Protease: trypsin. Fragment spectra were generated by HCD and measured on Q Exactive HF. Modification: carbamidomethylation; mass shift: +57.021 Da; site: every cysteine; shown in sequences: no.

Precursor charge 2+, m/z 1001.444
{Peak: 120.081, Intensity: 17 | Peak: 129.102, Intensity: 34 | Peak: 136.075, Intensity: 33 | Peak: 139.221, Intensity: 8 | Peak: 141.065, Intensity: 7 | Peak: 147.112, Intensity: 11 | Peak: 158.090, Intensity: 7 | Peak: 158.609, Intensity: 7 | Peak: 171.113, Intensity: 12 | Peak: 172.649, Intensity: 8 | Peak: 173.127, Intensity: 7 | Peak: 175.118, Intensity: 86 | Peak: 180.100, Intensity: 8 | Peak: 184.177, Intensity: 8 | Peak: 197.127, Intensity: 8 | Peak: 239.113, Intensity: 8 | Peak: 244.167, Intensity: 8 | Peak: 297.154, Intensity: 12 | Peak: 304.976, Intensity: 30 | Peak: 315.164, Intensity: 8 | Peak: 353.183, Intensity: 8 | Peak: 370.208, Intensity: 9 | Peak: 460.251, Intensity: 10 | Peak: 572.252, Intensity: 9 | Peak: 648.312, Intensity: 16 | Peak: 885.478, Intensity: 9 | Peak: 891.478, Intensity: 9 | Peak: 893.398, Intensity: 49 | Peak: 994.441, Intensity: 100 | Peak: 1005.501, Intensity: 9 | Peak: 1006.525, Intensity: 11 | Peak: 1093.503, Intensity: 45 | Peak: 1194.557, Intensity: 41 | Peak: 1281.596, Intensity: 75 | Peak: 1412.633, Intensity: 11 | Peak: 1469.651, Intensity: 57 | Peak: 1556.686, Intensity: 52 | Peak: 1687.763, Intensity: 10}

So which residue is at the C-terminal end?
Arginine [R].

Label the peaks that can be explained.
ion	m/z
y1	175.12
y4	460.25
y6	648.31
y9	893.40
y10	994.44
y11	1093.50
y12	1194.56
y13	1281.60
y14	1412.63
y15	1469.65
y16	1556.69
b2	171.11
b4	315.16
y1-NH3	158.09
b4-H2O	297.15
b7-H2O	572.25

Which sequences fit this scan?
1. LGGSMSGMSTVTGGMGMGLDR 99%

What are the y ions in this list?
y1, y4, y6, y9, y10, y11, y12, y13, y14, y15 and y16.

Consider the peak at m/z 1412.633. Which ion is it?
What appears at m/z 1412.633 is y14, namely the last 14 residues (MSTVTGGMGMGLDR), charge 1+.